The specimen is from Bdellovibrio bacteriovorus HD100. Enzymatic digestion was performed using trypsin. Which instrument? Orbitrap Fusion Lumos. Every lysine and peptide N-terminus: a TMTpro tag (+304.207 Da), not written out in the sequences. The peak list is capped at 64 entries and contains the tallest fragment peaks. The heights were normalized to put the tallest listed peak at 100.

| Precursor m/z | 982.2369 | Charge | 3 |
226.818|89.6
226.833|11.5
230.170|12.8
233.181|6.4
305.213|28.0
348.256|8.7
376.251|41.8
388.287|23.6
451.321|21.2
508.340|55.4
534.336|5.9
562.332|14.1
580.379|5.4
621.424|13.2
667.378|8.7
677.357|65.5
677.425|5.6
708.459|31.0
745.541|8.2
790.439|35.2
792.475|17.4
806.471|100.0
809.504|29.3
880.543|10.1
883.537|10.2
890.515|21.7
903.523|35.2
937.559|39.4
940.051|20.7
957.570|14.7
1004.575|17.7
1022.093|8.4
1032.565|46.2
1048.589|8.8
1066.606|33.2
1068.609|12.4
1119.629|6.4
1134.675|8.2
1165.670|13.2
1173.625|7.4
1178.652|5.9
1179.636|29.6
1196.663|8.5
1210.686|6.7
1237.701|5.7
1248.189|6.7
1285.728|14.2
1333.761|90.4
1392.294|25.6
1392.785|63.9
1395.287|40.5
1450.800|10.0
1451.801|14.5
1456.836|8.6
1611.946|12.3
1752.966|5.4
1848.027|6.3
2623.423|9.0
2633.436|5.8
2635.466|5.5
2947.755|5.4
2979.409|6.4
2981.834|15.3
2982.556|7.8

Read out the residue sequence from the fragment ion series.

With m/z 982.2369 and charge 3+, the precursor has a neutral mass of 2943.689 Da.

The y series goes from the C-terminus, and its starting value is water plus a proton (19.018):
y1 451.321: +432.303 = K(+304.21)
y2 508.340: +57.019 = G
y3 621.424: +113.084 = L/I
y4 708.459: +87.035 = S
y5 809.504: +101.045 = T
y6 880.543: +71.039 = A
y7 937.559: +57.016 = G
y8 1066.606: +129.047 = E
y9 1165.670: +99.064 = V
y11 1333.761: +168.091 = possibly A + P
Mass difference, last y ion to MH+: 1610.94 = a stretch that the mass alone does not identify

From a start of one proton (1.007), the b ions read from the N-terminal end:
b1 376.251: +375.244 = A with the terminal +304.21
b2 562.332: +186.081 = W
b3 677.357: +115.025 = D
b4 790.439: +113.082 = L/I
b5 903.523: +113.084 = L/I
b6 1032.565: +129.042 = E
b7 1179.636: +147.071 = F
b8 1611.946: +432.310 = K(+304.21)

Putting the steps together: AWDLLEFK<168.091>VEGATSLGK. This is not a full sequence. L is written for L/I.

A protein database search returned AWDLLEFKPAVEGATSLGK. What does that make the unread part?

Gap 168.091 -> PA (168.090)
The whole peptide comes to 2943.689 Da, against 2943.689 measured.

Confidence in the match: 0.99
Assignments:
| m/z | ion |
|---|---|
| 305.213 | tag ion |
| 348.256 | a1 |
| 376.251 | b1 |
| 451.321 | y1 |
| 508.340 | y2 |
| 534.336 | a2 |
| 562.332 | b2 |
| 580.379 | int(FK) |
| 621.424 | y3 |
| 667.378 | y11^2 |
| 677.357 | b3 |
| 677.425 | int(FKP) |
| 708.459 | y4 |
| 790.439 | b4 |
| 792.475 | y5-NH3 |
| 806.471 | b8^2 |
| 809.504 | y5 |
| 880.543 | y6 |
| 883.537 | y12^2 |
| 890.515 | b10^2 |
| 903.523 | b5 |
| 937.559 | y7 |
| 940.051 | b11^2 |
| 1004.575 | b12^2 |
| 1032.565 | b6 |
| 1048.589 | y8-H2O |
| 1066.606 | y8 |
| 1068.609 | b14^2 |
| 1134.675 | y16^2 |
| 1165.670 | y9 |
| 1179.636 | b7 |
| 1333.761 | y11 |
| 1611.946 | b8 |